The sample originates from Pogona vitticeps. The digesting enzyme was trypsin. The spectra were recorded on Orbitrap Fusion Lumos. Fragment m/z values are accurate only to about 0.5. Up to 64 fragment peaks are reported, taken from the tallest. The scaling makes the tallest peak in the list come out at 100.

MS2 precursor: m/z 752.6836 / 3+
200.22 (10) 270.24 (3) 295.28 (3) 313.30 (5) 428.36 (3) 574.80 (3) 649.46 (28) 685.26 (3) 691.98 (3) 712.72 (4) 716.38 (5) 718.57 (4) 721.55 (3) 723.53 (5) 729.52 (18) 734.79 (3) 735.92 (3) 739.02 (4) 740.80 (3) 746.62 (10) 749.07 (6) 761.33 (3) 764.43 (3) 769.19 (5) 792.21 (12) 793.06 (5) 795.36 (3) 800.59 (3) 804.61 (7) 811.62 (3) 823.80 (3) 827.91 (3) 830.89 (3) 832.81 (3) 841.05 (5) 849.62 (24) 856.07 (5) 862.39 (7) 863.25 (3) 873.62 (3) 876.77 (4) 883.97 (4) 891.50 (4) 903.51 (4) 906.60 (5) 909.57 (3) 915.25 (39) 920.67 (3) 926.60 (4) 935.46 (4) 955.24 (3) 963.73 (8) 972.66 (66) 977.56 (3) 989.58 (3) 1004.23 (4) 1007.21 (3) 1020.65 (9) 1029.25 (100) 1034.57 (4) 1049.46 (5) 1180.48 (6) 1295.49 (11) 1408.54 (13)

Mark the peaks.
ion	m/z
y5	649.46
y6	764.43
y7	920.67
y11^2	691.98
y12^2	749.07
y13^2	792.21
y14^2	849.62
y15^2	915.25
y16^2	972.66
y17^2	1029.25
b2	200.22
b3	313.30
b4	428.36
b14^2	804.61
y8-17	1034.57
y16-18^2	963.73
b3-18	295.28

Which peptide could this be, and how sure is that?
AKIDMNSNNGC[+57.0215]MRDPTLYR
How sure: 0.99
Competing matches: -

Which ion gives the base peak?
mz=1029.25; ion=y17^2; description=the last 17 residues (IDMNSNNGCMRDPTLYR), charge 2+

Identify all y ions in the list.
y5, y6, y7, y11, y12, y13, y14, y15, y16 and y17.

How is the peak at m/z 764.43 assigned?
The signal at m/z 764.43 corresponds to y6, namely the last 6 residues (DPTLYR), charge 1+.

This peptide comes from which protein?
Bifunctional glutamate/proline--tRNA ligase isoform X1 (EPRS1, A0ABM5FM87), residues 340 to 358.